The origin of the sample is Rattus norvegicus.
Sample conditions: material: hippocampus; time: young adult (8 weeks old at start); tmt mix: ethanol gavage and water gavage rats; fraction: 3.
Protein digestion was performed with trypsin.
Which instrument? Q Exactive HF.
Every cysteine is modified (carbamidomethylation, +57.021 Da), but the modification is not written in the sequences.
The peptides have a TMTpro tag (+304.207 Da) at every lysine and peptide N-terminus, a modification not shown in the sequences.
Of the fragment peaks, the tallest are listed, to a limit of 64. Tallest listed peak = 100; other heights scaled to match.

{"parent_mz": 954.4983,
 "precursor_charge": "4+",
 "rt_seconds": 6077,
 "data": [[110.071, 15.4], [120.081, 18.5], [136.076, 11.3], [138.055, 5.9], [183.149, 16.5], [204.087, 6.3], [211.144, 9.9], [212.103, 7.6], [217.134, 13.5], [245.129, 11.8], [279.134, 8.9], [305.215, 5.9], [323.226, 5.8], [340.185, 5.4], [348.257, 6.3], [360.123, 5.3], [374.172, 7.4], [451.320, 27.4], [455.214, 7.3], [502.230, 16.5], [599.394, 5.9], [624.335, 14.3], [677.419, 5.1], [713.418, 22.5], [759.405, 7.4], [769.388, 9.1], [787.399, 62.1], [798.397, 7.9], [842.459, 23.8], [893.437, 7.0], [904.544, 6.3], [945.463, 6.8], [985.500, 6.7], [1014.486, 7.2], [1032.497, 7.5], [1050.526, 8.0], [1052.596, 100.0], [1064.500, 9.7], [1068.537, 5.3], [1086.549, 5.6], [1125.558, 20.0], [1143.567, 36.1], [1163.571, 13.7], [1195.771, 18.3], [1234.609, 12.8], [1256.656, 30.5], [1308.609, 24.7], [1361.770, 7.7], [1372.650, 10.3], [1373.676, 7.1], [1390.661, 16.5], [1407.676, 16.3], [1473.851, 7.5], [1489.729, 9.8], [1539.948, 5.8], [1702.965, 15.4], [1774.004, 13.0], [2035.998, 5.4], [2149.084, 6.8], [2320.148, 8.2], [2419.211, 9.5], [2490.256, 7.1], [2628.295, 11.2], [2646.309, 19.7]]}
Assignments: 451.320 is y(1) +K; 713.418 is y(3) +DF; 842.459 is y(4) +E; 1052.596 is y(6) +PL; 624.335 is b(3) +SMT; 787.399 is b(4) +Y; 985.500 is b(6) +PT; 1086.549 is b(7) +T; 1143.567 is b(8) +G; 1256.656 is b(9) +I; 2035.998 is b(16); 2149.084 is b(17) +I; 2320.148 is b(19) +GN; 2419.211 is b(20) +V; 2490.256 is b(21) +A; 769.388 is b(4)-H2O; 1068.537 is b(7)-H2O; 1125.558 is b(8)-H2O; 2646.309 is b(23)-H2O; 1373.676 is b(24)-NH3++; 759.405 is a(4); 183.149 is internal IP-CO; 211.144 is internal IP; 340.185 is internal IPE; 455.214 is internal IPED; 110.071 is imm(H); 120.081 is imm(F); 136.076 is imm(Y); 305.215 is cleaved tag
Ranked matches:
- SMTYPTTGIPEDTLSHIGNVASSVPLEDFK, probability 0.99
Theoretical neutral mass: 3813.9632 Da; Explained intensity: 60%; Cleavages seen: 15 of 29; Source protein: 2-oxoglutarate dehydrogenase-like, mitochondrial (Ogdhl, D3ZQD3); Neutral mass: 3813.964 Da; Residues whose order the peaks leave open: S1-T3, P5-T6, P10-H16, G18-N19, S22-V24, P25-L26, D28-F29